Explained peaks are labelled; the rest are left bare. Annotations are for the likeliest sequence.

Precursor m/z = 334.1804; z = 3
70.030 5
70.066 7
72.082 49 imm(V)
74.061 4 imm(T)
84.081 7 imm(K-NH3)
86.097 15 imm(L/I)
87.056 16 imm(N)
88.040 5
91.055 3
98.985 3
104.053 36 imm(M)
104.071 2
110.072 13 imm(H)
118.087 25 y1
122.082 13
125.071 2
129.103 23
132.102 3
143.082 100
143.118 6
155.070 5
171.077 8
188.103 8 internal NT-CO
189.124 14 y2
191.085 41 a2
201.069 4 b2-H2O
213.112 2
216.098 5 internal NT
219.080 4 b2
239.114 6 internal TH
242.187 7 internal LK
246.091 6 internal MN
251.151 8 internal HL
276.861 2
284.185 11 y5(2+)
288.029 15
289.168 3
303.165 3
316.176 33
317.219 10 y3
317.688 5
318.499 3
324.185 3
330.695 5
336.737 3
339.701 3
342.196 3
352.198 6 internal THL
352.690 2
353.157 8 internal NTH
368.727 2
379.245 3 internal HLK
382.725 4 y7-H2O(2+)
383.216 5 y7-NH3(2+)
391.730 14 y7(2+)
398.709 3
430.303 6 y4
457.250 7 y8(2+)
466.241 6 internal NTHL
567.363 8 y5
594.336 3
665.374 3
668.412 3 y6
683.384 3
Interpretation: SMNTHLKAV (99%)
Mods: none | Molecular formula: C42H73N13O13S | Theoretical neutral mass: 999.5172 Da | Mass error: +2.2 ppm | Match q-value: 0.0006 | Neutral mass: 999.519 Da | Order not fixed by the main ion series: none

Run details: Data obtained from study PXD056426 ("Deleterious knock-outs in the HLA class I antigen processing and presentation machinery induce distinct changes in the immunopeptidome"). The biological source of the sample is Homo sapiens. Sample preparation did not include digestion with a protease. Instrument and fragmentation method: Q Exactive HF, HCD.